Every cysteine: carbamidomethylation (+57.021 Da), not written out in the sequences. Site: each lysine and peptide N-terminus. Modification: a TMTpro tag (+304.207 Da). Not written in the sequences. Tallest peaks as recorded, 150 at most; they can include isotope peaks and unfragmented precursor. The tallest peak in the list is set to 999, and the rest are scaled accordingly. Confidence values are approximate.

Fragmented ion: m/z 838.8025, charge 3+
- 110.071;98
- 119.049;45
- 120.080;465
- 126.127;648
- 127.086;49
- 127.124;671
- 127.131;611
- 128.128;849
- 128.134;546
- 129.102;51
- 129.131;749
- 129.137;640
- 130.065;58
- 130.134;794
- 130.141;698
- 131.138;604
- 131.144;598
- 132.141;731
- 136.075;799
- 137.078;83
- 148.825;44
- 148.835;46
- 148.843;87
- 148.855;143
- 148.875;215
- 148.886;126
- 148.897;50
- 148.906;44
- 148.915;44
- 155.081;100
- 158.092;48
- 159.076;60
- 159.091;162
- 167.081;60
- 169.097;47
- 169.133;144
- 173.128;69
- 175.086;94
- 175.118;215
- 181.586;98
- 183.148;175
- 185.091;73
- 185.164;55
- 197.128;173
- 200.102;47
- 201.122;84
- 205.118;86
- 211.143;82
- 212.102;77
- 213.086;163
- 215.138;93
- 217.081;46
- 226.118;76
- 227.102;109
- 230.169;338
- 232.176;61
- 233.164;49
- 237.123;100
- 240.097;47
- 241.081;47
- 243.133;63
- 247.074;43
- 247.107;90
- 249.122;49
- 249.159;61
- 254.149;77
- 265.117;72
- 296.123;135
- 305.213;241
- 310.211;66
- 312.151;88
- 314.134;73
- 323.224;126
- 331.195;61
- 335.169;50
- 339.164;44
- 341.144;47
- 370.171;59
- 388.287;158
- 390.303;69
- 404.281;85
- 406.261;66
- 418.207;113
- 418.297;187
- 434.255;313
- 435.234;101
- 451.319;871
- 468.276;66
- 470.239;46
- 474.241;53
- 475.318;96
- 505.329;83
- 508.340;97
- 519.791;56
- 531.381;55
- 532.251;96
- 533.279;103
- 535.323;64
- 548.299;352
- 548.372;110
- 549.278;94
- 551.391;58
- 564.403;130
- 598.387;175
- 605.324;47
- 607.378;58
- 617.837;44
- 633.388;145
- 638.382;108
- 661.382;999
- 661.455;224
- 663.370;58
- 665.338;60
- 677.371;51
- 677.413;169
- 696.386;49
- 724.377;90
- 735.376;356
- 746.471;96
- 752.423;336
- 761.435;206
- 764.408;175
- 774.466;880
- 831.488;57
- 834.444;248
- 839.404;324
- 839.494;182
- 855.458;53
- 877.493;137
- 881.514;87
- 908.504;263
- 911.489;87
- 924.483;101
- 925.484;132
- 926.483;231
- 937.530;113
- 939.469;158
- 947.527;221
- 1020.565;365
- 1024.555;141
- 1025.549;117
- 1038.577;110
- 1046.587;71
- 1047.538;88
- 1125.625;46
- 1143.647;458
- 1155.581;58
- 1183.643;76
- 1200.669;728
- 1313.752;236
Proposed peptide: ENLIYTYIGPVLVSVNPYR
Confidence in the match: almost certain
Modifications: only the fixed ones
Elemental formula: C112[13C]7H185N25[15N]2O32
Calculated monoisotopic mass: 2513.3855 Da
Precursor mass error: +0.1 ppm
Cleavages seen: 16 of 18
Species: Mus musculus
Neutral mass: 2513.386 Da
Peak annotations: 126.127 reporter | 127.086 internal GP-28 | 127.124 reporter | 127.131 reporter | 128.128 reporter | 128.134 reporter | 129.131 reporter | 129.137 reporter | 130.134 reporter | 130.141 reporter | 131.138 reporter | 131.144 reporter | 132.141 reporter | 136.075 imm. Y | 137.078 imm. Y iso1 | 155.081 internal GP | 158.092 y1-17 | 169.133 internal PV-28 | 175.118 y1 | 197.128 internal PV | 212.102 internal NP | 237.123 internal YT-28 | 247.107 internal YT-18 | 254.149 internal GPV | 265.117 internal YT | 305.213 whole tag | 310.211 internal PVL | 406.261 a1 | 418.207 y3-17 | 434.255 b1 | 435.234 y3 | 532.251 y4-17 | 548.299 b2 | 549.278 y4 | 633.388 a3 | 661.382 b3 | 735.376 y6 | 746.471 a4 | 774.466 b4 | 834.444 y7 | 937.530 b5 | 947.527 y8 | 1020.565 b6-18 | 1038.577 b6 | 1046.587 y9 | 1143.647 y10 | 1200.669 y11 | 1313.752 y12

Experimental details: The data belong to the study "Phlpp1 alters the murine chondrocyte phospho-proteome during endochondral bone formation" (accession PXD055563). Source organism: Mus musculus. Conditions of this sample: material: chondrocytes; extract: total protein (unenriched); fraction: 11. Protease for the digest: trypsin. Source instrument: Orbitrap Fusion Lumos.